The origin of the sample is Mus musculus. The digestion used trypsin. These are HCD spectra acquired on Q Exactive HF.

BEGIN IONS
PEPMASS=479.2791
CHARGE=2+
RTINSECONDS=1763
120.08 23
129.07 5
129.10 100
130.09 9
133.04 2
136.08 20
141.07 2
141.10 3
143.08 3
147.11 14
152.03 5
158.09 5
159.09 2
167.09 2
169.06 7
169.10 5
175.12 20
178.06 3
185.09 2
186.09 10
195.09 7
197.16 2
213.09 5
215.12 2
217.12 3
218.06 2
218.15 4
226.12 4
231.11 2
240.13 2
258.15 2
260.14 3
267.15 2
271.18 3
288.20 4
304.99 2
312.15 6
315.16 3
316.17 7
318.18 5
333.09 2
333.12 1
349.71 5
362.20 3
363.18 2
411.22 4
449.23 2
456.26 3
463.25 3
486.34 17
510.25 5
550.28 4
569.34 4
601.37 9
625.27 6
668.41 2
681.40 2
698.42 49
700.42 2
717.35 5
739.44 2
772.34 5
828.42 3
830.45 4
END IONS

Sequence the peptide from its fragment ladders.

With m/z 479.2791 and charge 2+, the precursor has a neutral mass of 956.544 Da.

Reading the y ions from the C-terminus, with water plus a proton (19.018) as the start:
y1 175.12: +156.10 = R
y2 288.20: +113.08 = L/I
y4 486.34: +198.14 = a gap consistent with V + V
y5 601.37: +115.03 = D
y6 698.42: +97.05 = P
Remaining mass between the last y ion and MH+: 259.13 = perhaps K + M (order unknown)

So far the sequence reads <259.13>PD<198.14>LR, with masses in place of the unread parts. I and L are not distinguished.

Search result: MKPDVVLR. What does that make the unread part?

The gap of 259.13 is MK, calculated 259.135.
The gap of 198.14 is VV, calculated 198.137.
The peptide's calculated mass is 956.548 Da.

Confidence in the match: secure
Peaks accounted for: 175.12 y1+, 288.20 y2+, 486.34 y4+, 601.37 y5+, 698.42 y6+, 349.71 y6++, 260.14 b2+, 158.09 y1-NH3+, 271.18 y2-NH3+, 681.40 y6-NH3+, 312.15 int PDV, 411.22 int PDVV
Likely co-fragmented peptide: RALDLVAAK (2+), giving 147.11 y1+, 218.15 y2+, 456.26 b4+, 569.34 b5+, 668.41 b6+, 739.44 b7+